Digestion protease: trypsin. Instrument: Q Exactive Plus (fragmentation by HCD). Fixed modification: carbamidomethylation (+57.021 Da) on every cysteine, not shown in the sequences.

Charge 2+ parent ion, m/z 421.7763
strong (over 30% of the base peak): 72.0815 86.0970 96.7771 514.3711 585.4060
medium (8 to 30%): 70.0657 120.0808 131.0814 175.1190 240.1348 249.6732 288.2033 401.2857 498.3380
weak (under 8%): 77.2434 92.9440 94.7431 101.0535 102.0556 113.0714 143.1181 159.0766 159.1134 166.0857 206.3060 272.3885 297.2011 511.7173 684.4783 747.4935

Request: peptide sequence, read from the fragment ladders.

For the precursor at m/z 421.7763 in charge state 2+, the neutral mass is 841.538 Da.

y ladder as read from the C-terminus, with water plus a proton (19.018) as the base:
y1 175.1190: +156.1012 = R
y2 288.2033: +113.0843 = L/I
y3 401.2857: +113.0824 = L/I
y4 514.3711: +113.0854 = L/I
y5 585.4060: +71.0349 = A
y6 684.4783: +99.0723 = V
Difference between MH+ and the last y ion: 158.07 = maybe A + S, or G + T; order not shown

Sequence with mass gaps: [158.07 Da]VALLLR. Each L may be isoleucine.

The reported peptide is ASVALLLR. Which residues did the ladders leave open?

Gap 158.07 -> AS (158.069)
Peptide mass: 841.539 Da (calculated).

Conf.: secure
Assigned peaks: 72.0815 imm V, 86.0970 imm L/I, 585.4060 y5, 514.3711 y4, 401.2857 y3, 240.1348 b3-H2O, 288.2033 y2, 175.1190 y1, 131.0814 a2, 159.0766 b2, 684.4783 y6